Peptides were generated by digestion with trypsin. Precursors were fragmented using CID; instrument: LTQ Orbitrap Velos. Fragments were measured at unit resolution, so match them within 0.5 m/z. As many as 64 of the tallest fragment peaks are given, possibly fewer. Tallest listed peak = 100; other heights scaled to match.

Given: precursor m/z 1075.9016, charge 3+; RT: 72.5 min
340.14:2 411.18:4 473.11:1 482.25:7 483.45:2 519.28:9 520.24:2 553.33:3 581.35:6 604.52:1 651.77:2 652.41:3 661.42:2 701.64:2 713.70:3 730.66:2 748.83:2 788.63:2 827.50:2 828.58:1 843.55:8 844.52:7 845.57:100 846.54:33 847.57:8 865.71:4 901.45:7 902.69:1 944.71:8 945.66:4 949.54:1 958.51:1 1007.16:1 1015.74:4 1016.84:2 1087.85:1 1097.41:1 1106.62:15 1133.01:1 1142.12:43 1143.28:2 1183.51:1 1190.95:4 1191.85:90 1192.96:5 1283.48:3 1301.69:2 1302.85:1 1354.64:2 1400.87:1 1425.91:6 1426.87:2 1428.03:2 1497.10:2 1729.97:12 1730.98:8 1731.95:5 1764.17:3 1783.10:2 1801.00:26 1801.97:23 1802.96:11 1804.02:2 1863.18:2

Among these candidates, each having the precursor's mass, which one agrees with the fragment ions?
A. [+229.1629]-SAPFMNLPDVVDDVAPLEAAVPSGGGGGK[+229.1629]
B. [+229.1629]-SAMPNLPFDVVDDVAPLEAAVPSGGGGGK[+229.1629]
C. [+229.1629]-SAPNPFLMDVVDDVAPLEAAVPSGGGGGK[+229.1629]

B.

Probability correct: 99%
Assignments: 845.57 (y8) | 944.71 (y9 +V) | 1015.74 (y10 +A) | 1425.91 (y14) | 713.70 (y14^2+) | 519.28 (b3 +[+229.1629]-SAM) | 843.55 (b6 +PNL) | 1400.87 (b11) | 1729.97 (b14 +DDV) | 865.71 (b14^2+) | 1801.00 (b15 +A) | 1283.48 (b23^2+) | 827.50 (y8-H2O) | 520.24 (b3 isotope) | 828.58 (y8-H2O isotope) | 846.54 (y8 isotope) | 945.66 (y9 isotope) | 1016.84 (y10 isotope) | 1426.87 (y14 isotope) | 1730.98 (b14 isotope) | 1801.97 (b15 isotope)